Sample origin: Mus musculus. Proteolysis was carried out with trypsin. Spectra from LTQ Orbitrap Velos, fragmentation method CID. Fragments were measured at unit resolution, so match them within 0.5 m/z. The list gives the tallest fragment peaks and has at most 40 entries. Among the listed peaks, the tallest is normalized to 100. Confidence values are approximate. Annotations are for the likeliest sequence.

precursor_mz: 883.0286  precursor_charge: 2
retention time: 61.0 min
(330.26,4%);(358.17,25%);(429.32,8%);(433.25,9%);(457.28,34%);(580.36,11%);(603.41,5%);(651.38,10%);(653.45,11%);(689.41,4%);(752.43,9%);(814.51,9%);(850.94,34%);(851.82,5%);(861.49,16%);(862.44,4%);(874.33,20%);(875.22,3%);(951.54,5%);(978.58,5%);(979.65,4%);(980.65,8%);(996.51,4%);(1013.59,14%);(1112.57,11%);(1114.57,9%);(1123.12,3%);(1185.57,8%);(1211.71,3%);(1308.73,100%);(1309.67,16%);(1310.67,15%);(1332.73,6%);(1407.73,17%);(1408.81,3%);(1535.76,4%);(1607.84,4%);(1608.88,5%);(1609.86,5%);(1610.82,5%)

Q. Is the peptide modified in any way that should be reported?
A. Yes, record a TMT 6/10/11-plex tag on the N-terminus and a TMT 6/10/11-plex tag on K12.

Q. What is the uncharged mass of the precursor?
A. 1764.043 Da; that is (m/z − 1.00728) times 2.

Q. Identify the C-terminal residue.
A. Lysine, symbol K.

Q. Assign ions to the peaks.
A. a1+ = 330.26, b1+ = 358.17, a2+ = 429.32, y2+ = 433.25, b2+ = 457.28, y3+ = 580.36, y4+ = 651.38, b4+ = 653.45, b5+ = 752.43, y5+ = 814.51, prec-H2O++ = 874.33, b7+ = 951.54, y7-NH3+ = 996.51, y7+ = 1013.59, y8+ = 1112.57, b8+ = 1114.57, b9+ = 1185.57, y9+ = 1211.71, y10+ = 1308.73, y10+ iso1 = 1309.67, b10+ = 1332.73, y11+ = 1407.73, y11+ iso1 = 1408.81

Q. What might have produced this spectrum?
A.
1. [+229.1629]-QVPVVQAYAFGK[+229.1629]: 0.99

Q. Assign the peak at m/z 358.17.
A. m/z 358.17: b1+, the first residue (Q), charge 1+.

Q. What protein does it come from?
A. 5'-nucleotidase (Nt5e, Q61503), residues 276 to 287 (other genes whose proteins hold it: 1).